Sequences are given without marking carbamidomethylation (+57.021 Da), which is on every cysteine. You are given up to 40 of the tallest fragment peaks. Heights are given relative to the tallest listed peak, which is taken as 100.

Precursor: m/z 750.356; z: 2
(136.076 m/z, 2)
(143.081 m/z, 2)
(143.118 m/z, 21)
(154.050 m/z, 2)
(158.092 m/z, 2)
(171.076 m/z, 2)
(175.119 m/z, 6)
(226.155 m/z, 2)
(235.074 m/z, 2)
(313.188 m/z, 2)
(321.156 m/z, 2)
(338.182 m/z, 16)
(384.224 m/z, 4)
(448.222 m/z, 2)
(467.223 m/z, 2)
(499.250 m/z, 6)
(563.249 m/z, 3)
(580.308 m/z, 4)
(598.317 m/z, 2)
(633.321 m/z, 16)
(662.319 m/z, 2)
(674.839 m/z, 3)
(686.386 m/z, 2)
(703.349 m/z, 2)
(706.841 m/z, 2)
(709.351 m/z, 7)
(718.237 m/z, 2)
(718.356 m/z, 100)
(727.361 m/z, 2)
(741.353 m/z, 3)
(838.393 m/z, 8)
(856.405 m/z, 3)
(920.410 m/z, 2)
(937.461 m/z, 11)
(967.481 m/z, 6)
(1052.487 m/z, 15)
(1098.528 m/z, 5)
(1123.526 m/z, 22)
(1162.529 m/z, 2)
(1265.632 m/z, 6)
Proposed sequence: SM(+15.99)K(+14.02)ADVEEIEYR, 90%
Calculated monoisotopic mass: 1498.6974 Da | Share of listed intensity explained: 87% | Bonds covered: 11 of 11 | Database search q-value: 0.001 | Neutral mass: 1498.697 Da | Stretches of unproven order: none
Labelled peaks:
(136.076 m/z, 2) = immonium Y
(143.081 m/z, 2) = n/a
(143.118 m/z, 21) = n/a
(154.050 m/z, 2) = n/a
(158.092 m/z, 2) = y1-NH3
(171.076 m/z, 2) = b2-CH4SO
(175.119 m/z, 6) = y1
(226.155 m/z, 2) = n/a
(235.074 m/z, 2) = b2
(313.188 m/z, 2) = b3-CH4SO
(321.156 m/z, 2) = y2-NH3
(338.182 m/z, 16) = y2
(384.224 m/z, 4) = b4-CH4SO
(448.222 m/z, 2) = b4
(467.223 m/z, 2) = y3
(499.250 m/z, 6) = b5-CH4SO
(563.249 m/z, 3) = b5
(580.308 m/z, 4) = y4
(598.317 m/z, 2) = b6-CH4SO
(633.321 m/z, 16) = y10++
(662.319 m/z, 2) = b6
(674.839 m/z, 3) = y11-CH4SO++
(686.386 m/z, 2) = n/a
(703.349 m/z, 2) = n/a
(706.841 m/z, 2) = y11++
(709.351 m/z, 7) = y5
(718.237 m/z, 2) = n/a
(718.356 m/z, 100) = parent-CH4SO++
(727.361 m/z, 2) = b7-CH4SO
(741.353 m/z, 3) = parent-H2O++
(838.393 m/z, 8) = y6
(856.405 m/z, 3) = b8-CH4SO
(920.410 m/z, 2) = b8
(937.461 m/z, 11) = y7
(967.481 m/z, 6) = n/a
(1052.487 m/z, 15) = y8
(1098.528 m/z, 5) = b10-CH4SO
(1123.526 m/z, 22) = y9
(1162.529 m/z, 2) = b10
(1265.632 m/z, 6) = y10

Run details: Recorded for this sample: organism: Metallosphaera javensis and Candidatus Micrarchaeota ARM-1; material: whole cells; treatment: co-culture with symbiont ARM-1. Proteins were cut into peptides with trypsin. How were the spectra acquired? On Orbitrap Exploris 480, using HCD.